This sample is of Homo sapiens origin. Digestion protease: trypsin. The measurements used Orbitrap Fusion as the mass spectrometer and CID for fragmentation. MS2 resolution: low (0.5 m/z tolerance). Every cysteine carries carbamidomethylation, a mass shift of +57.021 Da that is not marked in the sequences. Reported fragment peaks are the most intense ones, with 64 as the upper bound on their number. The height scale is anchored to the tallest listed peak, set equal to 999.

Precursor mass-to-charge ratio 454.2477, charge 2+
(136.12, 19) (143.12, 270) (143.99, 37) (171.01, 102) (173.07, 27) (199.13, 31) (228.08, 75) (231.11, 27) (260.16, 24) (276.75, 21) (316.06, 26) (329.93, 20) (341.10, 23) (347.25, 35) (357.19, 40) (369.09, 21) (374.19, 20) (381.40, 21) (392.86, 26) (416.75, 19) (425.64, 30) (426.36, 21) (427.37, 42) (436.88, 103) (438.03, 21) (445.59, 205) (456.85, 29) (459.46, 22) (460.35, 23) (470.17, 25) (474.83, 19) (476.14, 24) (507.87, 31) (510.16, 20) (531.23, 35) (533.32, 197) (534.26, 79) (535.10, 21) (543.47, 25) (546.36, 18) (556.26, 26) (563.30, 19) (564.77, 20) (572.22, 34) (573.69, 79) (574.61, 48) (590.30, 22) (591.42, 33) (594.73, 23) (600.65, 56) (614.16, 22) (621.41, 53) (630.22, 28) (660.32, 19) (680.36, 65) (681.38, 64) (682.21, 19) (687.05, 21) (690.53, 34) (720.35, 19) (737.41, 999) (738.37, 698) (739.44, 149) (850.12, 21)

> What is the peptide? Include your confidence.
1. GIGFGESLK	almost certain

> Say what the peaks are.
- y2, 260.16
- y3, 347.25
- y5, 533.32
- y6, 680.36
- y7, 737.41
- b2, 171.01
- b3, 228.08
- b4-H2O, 357.19
- b7-H2O, 630.22
- a2, 143.12
- parent-H2O²⁺, 445.59
- y5 isotope, 534.26

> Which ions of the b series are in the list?
b2 and b3.